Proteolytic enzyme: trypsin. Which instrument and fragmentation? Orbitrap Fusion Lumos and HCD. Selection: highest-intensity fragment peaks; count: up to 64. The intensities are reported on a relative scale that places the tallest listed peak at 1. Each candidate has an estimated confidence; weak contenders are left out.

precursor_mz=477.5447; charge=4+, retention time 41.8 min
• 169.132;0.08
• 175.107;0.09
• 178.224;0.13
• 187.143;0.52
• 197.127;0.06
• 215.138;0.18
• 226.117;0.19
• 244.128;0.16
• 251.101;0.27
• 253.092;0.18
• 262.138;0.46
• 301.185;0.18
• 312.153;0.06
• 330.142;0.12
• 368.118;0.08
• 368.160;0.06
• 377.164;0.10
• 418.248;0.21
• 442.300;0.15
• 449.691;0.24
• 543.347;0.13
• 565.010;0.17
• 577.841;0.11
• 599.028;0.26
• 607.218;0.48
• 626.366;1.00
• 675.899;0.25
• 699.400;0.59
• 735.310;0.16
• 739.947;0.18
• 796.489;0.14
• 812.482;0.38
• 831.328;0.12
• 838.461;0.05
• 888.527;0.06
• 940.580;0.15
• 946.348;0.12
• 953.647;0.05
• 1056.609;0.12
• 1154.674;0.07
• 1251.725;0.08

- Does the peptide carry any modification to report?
  No, nothing to report.

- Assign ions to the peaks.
  187.14 -> a2 | 197.13 -> b2-H2O | 215.14 -> b2 | 244.13 -> int(DK) | 301.19 -> y3 | 312.15 -> int(PVD) | 442.30 -> int(TIKV) | 565.01 -> y16^3+ | 577.84 -> y11^2+ | 626.37 -> y12^2+ | 675.90 -> y13^2+ | 699.40 -> y7 | 739.95 -> y14^2+ | 796.49 -> y15^2+ | 812.48 -> y8 | 888.53 -> y17-H2O^2+ | 940.58 -> y9 | 1154.67 -> y11 | 1251.73 -> y12

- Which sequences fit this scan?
  ITTIKVPVDKIGEVIGPK
Confidence in the match: 99%
Also possible: n/a

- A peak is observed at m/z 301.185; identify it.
  m/z 301.185: y3, the last 3 residues (GPK), charge 1+.

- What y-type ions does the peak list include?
  y3, y7, y8, y9, y11, y12, y13, y14, y15 and y16.